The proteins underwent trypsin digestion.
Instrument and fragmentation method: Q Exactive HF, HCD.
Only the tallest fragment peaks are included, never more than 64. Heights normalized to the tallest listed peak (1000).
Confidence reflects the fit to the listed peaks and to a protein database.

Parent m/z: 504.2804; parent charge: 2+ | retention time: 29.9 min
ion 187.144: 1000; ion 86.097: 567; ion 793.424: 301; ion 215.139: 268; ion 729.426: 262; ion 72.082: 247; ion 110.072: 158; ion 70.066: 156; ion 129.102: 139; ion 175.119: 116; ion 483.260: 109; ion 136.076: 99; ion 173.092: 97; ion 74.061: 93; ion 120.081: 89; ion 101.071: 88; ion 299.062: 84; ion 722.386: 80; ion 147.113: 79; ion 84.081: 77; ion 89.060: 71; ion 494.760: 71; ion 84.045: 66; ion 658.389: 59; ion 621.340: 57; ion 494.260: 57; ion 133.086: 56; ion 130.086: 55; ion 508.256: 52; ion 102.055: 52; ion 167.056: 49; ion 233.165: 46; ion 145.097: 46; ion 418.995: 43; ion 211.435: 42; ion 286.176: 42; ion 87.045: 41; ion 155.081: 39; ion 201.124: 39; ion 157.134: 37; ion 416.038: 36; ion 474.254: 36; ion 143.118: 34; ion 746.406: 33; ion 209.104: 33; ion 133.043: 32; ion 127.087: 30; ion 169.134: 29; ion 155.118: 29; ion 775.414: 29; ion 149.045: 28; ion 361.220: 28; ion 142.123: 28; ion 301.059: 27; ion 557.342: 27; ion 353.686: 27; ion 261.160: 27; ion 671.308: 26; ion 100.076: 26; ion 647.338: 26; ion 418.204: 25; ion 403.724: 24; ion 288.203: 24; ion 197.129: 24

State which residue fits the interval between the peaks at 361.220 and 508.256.
The gap equals 147.036 and corresponds to methionine (M) with oxidation, which has a residue mass of 147.035.

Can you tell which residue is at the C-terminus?
Arginine, symbol R.

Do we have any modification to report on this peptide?
Yes, namely oxidation on M6.

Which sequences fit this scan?
TIATLM(ox)SVR
Confidence in the match: 99%
Could also be: nothing close

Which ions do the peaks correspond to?
72.08 Imm-V, 74.06 a1, 86.10 Imm-L/I, 145.10 internal AT-CO, 155.08 internal AT-H2O, 173.09 internal AT, 175.12 y1, 187.14 a2, 197.13 b2-H2O, 215.14 b2, 286.18 b3, 361.22 y3, 508.26 y4, 557.34 y5-CH4SO, 621.34 y5, 647.34 b6, 658.39 y6-CH4SO, 722.39 y6, 729.43 y7-CH4SO, 775.41 y7-H2O, 793.42 y7